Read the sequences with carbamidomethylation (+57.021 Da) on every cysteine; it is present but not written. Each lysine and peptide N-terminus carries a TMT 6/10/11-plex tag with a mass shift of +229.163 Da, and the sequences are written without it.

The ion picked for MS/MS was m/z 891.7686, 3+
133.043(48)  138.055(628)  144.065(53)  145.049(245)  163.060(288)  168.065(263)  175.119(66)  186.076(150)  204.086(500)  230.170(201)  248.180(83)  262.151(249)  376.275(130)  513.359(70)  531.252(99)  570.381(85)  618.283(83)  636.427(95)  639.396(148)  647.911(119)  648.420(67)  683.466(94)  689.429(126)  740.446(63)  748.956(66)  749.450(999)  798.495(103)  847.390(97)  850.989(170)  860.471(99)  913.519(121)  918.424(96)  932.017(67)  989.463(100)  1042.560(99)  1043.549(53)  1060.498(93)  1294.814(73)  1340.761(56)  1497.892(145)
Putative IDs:
#1 LGLGLDDESNNQQAAATQSPGDSR - very strong
Molecular formula: C105[13C]4H178N33[15N]O44 | Calculated monoisotopic mass: 2672.2841 Da | Error: -0.0 ppm | Bond coverage: 14 of 23 | Organism: Homo sapiens | Measured neutral mass: 2672.284 Da
Peak annotations: 175.119 [y1]; 262.151 [y2]; 531.252 [y5]; 618.283 [y6]; 847.390 [y8]; 918.424 [y9]; 989.463 [y10]; 1060.498 [y11]; 513.359 [b3]; 570.381 [b4]; 683.466 [b5]; 798.495 [b6]; 913.519 [b7]; 1042.560 [b8]; 230.170 [cleaved tag]

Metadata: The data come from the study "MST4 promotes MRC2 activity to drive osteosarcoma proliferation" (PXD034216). This one is from Homo sapiens. Cell pellets lysed in SDT buffer, FASP trypsin digestion, TMT 6-plex labelling, high-pH reverse-phase fractionation, nanoLC C18 separation, Orbitrap data-dependent top10 HCD acquisition in positive mode. The sample: strain: SaOS-2; material: osteosarcoma cells; tmt mix: MST4 overexpression and empty vector control, three replicates each. Proteolytic enzyme: trypsin. Fragmentation by HCD; spectra measured on Orbitrap Fusion.